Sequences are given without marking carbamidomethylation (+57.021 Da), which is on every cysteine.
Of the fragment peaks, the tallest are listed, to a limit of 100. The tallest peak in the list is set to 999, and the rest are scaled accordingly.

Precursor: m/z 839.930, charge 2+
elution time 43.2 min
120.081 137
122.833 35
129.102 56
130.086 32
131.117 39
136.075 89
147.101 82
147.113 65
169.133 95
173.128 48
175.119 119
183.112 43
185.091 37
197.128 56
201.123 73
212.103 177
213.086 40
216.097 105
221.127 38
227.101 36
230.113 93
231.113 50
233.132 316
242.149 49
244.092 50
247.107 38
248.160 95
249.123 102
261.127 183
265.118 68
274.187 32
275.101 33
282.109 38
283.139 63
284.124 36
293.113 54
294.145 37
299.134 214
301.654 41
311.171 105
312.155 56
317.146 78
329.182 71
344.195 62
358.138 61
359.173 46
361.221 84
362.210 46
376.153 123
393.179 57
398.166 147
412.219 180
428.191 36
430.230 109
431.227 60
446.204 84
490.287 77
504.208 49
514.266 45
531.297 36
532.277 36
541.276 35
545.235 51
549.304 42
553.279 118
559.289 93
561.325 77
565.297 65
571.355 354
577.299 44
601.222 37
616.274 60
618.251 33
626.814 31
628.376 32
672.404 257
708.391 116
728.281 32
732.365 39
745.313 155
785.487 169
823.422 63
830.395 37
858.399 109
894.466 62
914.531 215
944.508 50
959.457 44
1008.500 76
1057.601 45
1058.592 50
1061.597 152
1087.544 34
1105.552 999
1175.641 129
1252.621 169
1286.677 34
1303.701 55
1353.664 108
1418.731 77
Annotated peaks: imm(F) (120.081); y1 (175.119); b2-CH4SO (197.128); a2 (233.132); b2 (261.127); y2 (274.187); b3-CH4SO (312.155); y3-NH3 (344.195); int DQN (358.138); y3 (361.221); b3 (376.153); b4 (504.208); y5 (571.355); b5 (618.251); y6 (672.404); y7 (785.487); y8 (914.531); y9 (1061.597); y10 (1175.641); y11-NH3 (1286.677); y11 (1303.701); y12 (1418.731)
Peptide candidates:
  M[Oxidation]LDQNFEITPISVR: very strong, 99%
Modifications: oxidation on M1
Source protein: Cell adhesion molecule CEACAM10 (Ceacam10, Q61400)
Location: 124-137
Organism: Mus musculus
Peptide ends: one end was not made by the enzyme

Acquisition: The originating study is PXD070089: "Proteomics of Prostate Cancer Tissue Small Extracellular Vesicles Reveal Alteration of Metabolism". Source species: Mus musculus. Digestion of the proteins employed trypsin. MS instrument: Q Exactive HF | fragmentation: HCD.